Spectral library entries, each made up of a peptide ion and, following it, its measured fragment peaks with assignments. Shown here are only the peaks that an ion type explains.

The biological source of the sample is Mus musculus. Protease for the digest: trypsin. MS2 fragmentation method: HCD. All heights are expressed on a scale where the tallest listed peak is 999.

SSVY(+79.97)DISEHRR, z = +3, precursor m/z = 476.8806
102.055 : 725 imm E
110.072 : 904 imm H
112.087 : 330 imm R-NH3
136.076 : 256 imm Y
147.076 : 783 a2
157.061 : 137 b2-H2O
157.109 : 120 y1-H2O
158.093 : 70 y1-NH3
175.071 : 341 b2
175.119 : 999 y1
216.042 : 745 imm Y(ph)
234.643 : 176 y3^2
256.129 : 76 b3-H2O
313.208 : 34 y2-H2O
314.193 : 51 y2-NH3
316.150 : 35 internal DIS
331.220 : 42 y2
342.680 : 186 y5^2
390.218 : 48 y6-H2O^2
399.223 : 378 y6^2
412.126 : 45 internal SVY(+79.97)-H2O
430.138 : 42 internal SVY(+79.97)
451.253 : 144 y3-NH3
456.736 : 75 y7^2
458.132 : 262 internal VY(+79.97)D
468.280 : 105 y3
510.243 : 64 internal SEHR
545.166 : 51 internal SVY(+79.97)D
578.252 : 137 y8^2
580.296 : 115 y4-NH3
667.328 : 236 y5-NH3
684.353 : 72 y5
780.414 : 40 y6-NH3
895.440 : 61 y7-NH3
Est. probability: 99%